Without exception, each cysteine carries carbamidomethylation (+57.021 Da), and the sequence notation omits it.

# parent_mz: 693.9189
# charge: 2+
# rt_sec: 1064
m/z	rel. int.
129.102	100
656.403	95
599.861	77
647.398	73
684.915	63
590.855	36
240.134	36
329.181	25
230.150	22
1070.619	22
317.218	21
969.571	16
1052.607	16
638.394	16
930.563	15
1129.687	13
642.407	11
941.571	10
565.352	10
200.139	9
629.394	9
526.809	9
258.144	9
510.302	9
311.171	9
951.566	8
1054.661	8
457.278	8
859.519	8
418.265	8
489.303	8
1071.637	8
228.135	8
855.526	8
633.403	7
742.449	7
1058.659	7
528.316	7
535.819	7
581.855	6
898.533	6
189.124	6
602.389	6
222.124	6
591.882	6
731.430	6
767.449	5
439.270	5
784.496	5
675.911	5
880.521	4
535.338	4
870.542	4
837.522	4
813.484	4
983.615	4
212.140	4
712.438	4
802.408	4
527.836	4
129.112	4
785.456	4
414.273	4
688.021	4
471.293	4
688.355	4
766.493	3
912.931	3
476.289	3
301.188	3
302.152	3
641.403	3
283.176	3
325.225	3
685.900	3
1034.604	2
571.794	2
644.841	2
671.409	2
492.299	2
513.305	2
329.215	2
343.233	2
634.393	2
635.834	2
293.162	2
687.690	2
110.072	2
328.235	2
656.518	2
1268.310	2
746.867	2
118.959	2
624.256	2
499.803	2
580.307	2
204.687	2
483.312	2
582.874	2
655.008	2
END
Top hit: EKAKAKELATKLG, 0.99
Mods: none
Molecular formula: C61H111N17O19
Theoretical neutral mass: 1385.8242 Da
Share of listed intensity explained: 72%
Organism: Homo sapiens
Neutral mass: 1385.823 Da
Labelled peaks: {"189.124": "y2", "317.218": "y3", "418.265": "y4", "489.303": "y5", "602.389": "y6", "731.430": "y7", "859.519": "y8", "930.563": "y9", "1058.659": "y10", "1129.687": "y11", "565.352": "y11++", "629.394": "y12++", "258.144": "b2", "329.181": "b3", "457.278": "b4", "528.316": "b5", "656.403": "b6", "785.456": "b7", "898.533": "b8", "969.571": "b9", "1070.619": "b10", "535.819": "b10++", "599.861": "b11++", "471.293": "y5-H2O", "240.134": "b2-H2O", "311.171": "b3-H2O", "439.270": "b4-H2O", "510.302": "b5-H2O", "638.394": "b6-H2O", "767.449": "b7-H2O", "880.521": "b8-H2O", "951.566": "b9-H2O", "476.289": "b9-H2O++", "1052.607": "b10-H2O", "526.809": "b10-H2O++", "590.855": "b11-H2O++", "647.398": "b12-H2O++", "230.150": "a2", "301.188": "a3", "870.542": "a8", "941.571": "a9", "684.915": "precursor-H2O++", "200.139": "int KA", "325.225": "int TKL-H2O", "328.235": "int KAK", "343.233": "int TKL", "414.273": "int LATK"}

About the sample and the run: Species sampled: Homo sapiens. Conditions of this sample: material: prefrontal cortex, sarkosyl-insoluble filament extract; clinical group: FTLD-TDP type C; extract: sarkosyl-insoluble, chymotrypsin digest; fraction: 3. The digestion used chymotrypsin. MS instrument: Q Exactive Plus | fragmentation: HCD.